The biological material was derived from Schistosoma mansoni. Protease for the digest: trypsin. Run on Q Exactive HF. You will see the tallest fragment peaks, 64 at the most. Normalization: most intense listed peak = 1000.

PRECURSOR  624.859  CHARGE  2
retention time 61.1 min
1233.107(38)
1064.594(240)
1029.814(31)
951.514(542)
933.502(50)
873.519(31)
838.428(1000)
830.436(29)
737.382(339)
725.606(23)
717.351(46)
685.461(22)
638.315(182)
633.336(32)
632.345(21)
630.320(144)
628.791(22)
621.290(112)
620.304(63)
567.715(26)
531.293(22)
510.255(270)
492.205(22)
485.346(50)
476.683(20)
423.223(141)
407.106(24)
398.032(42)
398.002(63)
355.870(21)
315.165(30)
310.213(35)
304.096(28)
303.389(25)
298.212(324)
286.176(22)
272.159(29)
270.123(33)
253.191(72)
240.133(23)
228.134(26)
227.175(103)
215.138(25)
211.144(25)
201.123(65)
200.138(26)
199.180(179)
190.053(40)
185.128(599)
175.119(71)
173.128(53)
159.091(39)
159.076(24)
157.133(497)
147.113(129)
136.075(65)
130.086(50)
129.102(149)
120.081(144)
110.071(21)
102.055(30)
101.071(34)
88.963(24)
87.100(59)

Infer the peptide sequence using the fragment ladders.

Precursor neutral mass is 1247.703 Da (m/z 624.859, charge state 2+).

y ladder (C-terminus first), start = water + proton (19.018):
y1 147.113: +128.095 = K
y3 423.223: +276.110 = a gap that fits E + F (order open)
y4 510.255: +87.032 = S
y5 638.315: +128.060 = Q
y6 737.382: +99.067 = V
y7 838.428: +101.046 = T
y8 951.514: +113.086 = L/I
y9 1064.594: +113.080 = L/I
MH+ exceeds the last y ion by 184.12, corresponding to a gap that fits A + L/I (order open)

b series | from N-terminus | start H+ (1.007):
b2 185.128: +184.121 = a gap that fits A + L/I (order open)
b3 298.212: +113.084 = L/I

Result: [184.121]LLTVQS[276.110]K, incomplete where a mass is shown. L is written for L/I.

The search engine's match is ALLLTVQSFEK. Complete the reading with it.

AL weighs 184.121, for the gap of 184.121.
FE weighs 276.111, for the gap of 276.110.
Peptide mass: 1247.713 Da (calculated).

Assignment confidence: very strong, 99%
Fragment assignments:
mz,ion
147.113,y1
423.223,y3
510.255,y4
638.315,y5
737.382,y6
838.428,y7
951.514,y8
1064.594,y9
185.128,b2
298.212,b3
129.102,y1-H2O
130.086,y1-NH3
620.304,y5-H2O
621.290,y5-NH3
933.502,y8-H2O
157.133,a2
173.128,internal-TV-CO
199.180,internal-LL-CO
200.138,internal-VQ-CO
201.123,internal-TV
215.138,internal-LT
227.175,internal-LL
228.134,internal-VQ
315.165,internal-VQS
492.205,internal-QSFE
101.071,immonium Q
102.055,immonium E
120.081,immonium F